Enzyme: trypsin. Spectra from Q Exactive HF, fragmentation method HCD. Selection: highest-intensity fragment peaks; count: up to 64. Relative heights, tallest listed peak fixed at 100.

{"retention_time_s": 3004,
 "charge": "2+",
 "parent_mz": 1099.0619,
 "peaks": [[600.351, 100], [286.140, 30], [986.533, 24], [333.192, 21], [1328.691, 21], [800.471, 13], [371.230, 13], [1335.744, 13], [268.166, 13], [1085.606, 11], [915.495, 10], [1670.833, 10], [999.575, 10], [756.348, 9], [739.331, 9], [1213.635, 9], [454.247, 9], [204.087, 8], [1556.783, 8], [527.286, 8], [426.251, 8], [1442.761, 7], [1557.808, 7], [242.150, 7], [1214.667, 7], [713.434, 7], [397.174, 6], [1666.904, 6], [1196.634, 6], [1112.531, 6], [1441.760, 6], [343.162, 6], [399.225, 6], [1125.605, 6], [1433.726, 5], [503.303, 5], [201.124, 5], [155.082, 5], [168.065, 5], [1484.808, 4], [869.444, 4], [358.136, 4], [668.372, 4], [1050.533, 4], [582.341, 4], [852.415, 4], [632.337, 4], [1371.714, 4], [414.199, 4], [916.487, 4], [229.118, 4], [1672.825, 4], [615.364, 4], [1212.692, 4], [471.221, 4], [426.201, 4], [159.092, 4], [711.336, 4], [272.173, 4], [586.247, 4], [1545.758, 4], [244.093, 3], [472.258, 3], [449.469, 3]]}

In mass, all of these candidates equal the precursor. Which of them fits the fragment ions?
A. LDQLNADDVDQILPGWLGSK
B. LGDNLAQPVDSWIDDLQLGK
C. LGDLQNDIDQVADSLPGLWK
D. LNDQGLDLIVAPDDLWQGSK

Candidate C. The b and y ions that match come to 2 for A, 1 for B, 19 for C and 7 for D.

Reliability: 99%
Interpreted peaks: 333.192 = y2, 503.303 = y4, 600.351 = y5, 713.434 = y6, 800.471 = y7, 915.495 = y8, 986.533 = y9, 1085.606 = y10, 1213.635 = y11, 1328.691 = y12, 1441.760 = y13, 1556.783 = y14, 1670.833 = y15, 286.140 = b3, 399.225 = b4, 527.286 = b5, 756.348 = b7, 869.444 = b8, 1112.531 = b10, 1196.634 = y11-NH3, 739.331 = b7-NH3, 852.415 = b8-NH3, 371.230 = a4, 155.082 = internal PG, 201.124 = internal SL, 229.118 = internal DL, 242.150 = internal LQ, 244.093 = internal DQ, 268.166 = internal LPG, 343.162 = internal NDI, 358.136 = internal QND, 414.199 = internal GDLQ, 454.247 = internal PGLW, 471.221 = internal DLQN, 159.092 = W immonium, 1442.761 = y13 isotope